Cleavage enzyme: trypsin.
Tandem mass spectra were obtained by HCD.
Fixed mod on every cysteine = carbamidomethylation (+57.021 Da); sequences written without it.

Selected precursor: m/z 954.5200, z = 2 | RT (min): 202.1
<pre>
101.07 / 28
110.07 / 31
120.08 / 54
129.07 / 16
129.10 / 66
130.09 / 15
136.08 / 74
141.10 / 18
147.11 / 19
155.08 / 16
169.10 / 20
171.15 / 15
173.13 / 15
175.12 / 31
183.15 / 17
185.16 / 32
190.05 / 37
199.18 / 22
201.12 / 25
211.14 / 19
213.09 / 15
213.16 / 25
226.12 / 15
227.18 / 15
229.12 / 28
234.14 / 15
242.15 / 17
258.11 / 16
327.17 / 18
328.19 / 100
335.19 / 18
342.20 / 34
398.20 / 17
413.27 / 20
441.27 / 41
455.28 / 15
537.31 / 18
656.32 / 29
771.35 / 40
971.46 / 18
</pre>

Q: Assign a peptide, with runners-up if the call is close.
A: VLDLIVNGISIN[+0.9840]SAYTSK (prob. 0.99)

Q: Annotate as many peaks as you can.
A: 129.10 = y1-H2O | 130.09 = y1-NH3 | 136.08 = immonium Y | 147.11 = y1 | 185.16 = a2 | 213.16 = b2 | 234.14 = y2 | 328.19 = b3 | 335.19 = y3 | 342.20 = internal-LDL | 413.27 = a4 | 441.27 = b4 | 455.28 = internal-LDLI | 656.32 = y6 | 771.35 = y7 | 971.46 = y9

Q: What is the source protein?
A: Plasma membrane calcium-transporting ATPase 4 (ATP2B4, P23634), residues 500 to 517.

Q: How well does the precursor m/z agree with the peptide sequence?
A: A theoretical m/z of 954.5199 puts the error at +0.2 ppm.